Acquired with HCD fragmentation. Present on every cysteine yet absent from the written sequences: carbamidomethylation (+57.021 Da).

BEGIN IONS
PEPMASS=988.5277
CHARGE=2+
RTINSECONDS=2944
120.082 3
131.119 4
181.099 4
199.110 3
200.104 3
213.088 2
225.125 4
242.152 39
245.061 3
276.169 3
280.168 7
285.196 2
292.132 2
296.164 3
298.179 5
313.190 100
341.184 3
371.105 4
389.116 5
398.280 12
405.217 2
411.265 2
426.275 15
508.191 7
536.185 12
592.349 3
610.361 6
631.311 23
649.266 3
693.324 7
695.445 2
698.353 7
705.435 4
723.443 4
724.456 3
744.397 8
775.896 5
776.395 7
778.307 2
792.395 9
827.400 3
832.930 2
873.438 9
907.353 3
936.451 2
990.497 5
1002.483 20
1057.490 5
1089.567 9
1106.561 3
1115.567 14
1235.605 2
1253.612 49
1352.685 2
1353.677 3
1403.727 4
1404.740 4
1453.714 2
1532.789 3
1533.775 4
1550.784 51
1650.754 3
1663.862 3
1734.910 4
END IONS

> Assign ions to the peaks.
b3 313.190
y15 1550.784
y12 1253.612
b2 242.152
b4 426.275
a4 398.280
y7 698.353
int. PTV-H2O 280.168
int. PVTEEH 693.324
y15^2 iso1 776.395
int. PTV 298.179
y10 1057.490
y15^2 775.896
b7 723.443
int. PT-H2O 181.099
b7-H2O 705.435
b2-NH3 225.125
y17 1734.910
y8 827.400
int. PT 199.110
int. QA 200.104
y13 iso1 1353.677
b3-NH3 296.164
y16 1663.862
y13 1352.685
int. LPTV 411.265
y12-H2O 1235.605
a3 285.196

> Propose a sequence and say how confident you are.
  IQALPTVPVTEEHVGSGLE: 99%

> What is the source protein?
E3 ubiquitin-protein ligase RNF126 (RNF126, Q9BV68), residues 210 to 228.

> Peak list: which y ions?
y7, y8, y10, y12, y13, y15, y16 and y17.

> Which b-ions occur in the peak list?
b2, b3, b4 and b7.

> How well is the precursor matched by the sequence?
The m/z calculates to 988.5204, so the error is +7.4 ppm.